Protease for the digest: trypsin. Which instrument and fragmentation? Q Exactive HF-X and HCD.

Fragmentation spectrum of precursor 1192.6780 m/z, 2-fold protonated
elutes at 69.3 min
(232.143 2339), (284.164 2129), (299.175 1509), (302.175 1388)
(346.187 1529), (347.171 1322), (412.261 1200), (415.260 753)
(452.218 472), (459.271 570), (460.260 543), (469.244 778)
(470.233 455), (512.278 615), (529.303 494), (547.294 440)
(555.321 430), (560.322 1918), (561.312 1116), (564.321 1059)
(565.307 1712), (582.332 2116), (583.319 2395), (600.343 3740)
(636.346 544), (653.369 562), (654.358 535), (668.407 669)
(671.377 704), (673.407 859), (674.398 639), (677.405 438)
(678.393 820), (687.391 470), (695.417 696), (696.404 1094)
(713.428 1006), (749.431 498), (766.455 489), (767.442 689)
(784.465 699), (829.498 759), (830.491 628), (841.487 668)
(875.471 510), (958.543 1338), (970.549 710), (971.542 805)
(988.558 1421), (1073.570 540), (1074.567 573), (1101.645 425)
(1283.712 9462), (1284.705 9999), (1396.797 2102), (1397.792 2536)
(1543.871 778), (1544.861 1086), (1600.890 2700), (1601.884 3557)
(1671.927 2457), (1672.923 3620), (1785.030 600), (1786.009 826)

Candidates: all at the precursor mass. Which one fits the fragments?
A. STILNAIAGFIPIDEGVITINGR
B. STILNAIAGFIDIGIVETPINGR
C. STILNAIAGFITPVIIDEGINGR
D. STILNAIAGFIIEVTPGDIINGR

Result: A, STILNAIAGFIPIDEGVITINGR. Matches (b and y ions) = 22 for A, 17 for B, 17 for C and 18 for D.

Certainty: high, 99%
What each peak is: y2 232.14 | b3-H2O 284.16 | int LNA 299.18 | b3 302.18 | y3 346.19 | int ILNA 412.26 | b4 415.26 | y4 459.27 | b5-NH3 512.28 | b5 529.30 | y5 560.32 | b6-H2O 582.33 | b6-NH3 583.32 | b6 600.34 | y6 673.41 | b7-H2O 695.42 | b7-NH3 696.40 | b7 713.43 | b8-H2O 766.46 | b8-NH3 767.44 | b8 784.47 | y8 829.50 | b9 841.49 | y9 958.54 | b10-H2O 970.55 | b10 988.56 | y10 1073.57 | y10 iso1 1074.57 | b11 1101.65 | y12 1283.71 | y12 iso1 1284.71 | y13 1396.80 | y13 iso1 1397.79 | y14 1543.87 | y15 1600.89 | y15 iso1 1601.88 | y16 1671.93 | y16 iso1 1672.92